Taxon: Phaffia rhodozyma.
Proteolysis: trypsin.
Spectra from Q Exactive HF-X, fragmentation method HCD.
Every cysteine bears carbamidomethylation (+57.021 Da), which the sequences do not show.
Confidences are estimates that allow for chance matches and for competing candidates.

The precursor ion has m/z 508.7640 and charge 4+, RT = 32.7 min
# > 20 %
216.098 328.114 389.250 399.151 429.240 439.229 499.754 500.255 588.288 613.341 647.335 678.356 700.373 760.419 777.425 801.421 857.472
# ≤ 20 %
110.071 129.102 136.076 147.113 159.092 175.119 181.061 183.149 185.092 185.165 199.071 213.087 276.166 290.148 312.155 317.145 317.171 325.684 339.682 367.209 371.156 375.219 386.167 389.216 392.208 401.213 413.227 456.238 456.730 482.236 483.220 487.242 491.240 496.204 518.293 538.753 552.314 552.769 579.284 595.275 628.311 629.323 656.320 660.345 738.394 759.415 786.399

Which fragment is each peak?
internal PDD at 328.11; y4 at 647.34; y6 at 857.47; internal PDDA at 399.15; y6^2+ at 429.24; b7 at 777.43; b6 at 678.36; y5 at 760.42; b11^2+ at 588.29; y2 at 389.25; y10^2+ at 628.31; b10^2+ at 552.77; y4-H2O at 629.32; b6-H2O at 660.35; b6^2+ at 339.68; y3 at 518.29; b5 at 579.28; b7-H2O at 759.42; internal PDDAP at 496.20; b7^2+ at 389.22; H immonium at 110.07; b3 at 367.21; y1-H2O at 129.10; b5^2+ at 290.15; internal PDV at 312.16; y1 at 147.11

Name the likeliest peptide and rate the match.
KHTPDVVPDDAPIEEK(+114.04)K
Estimated confidence: near certain
Probably co-isolated: IVHHNGQWIYTR (3+, m/z 508.60): y1 at 175.12; y2 at 276.17; y3 at 439.23; y4 at 552.31; y5 at 738.39; b7 at 786.40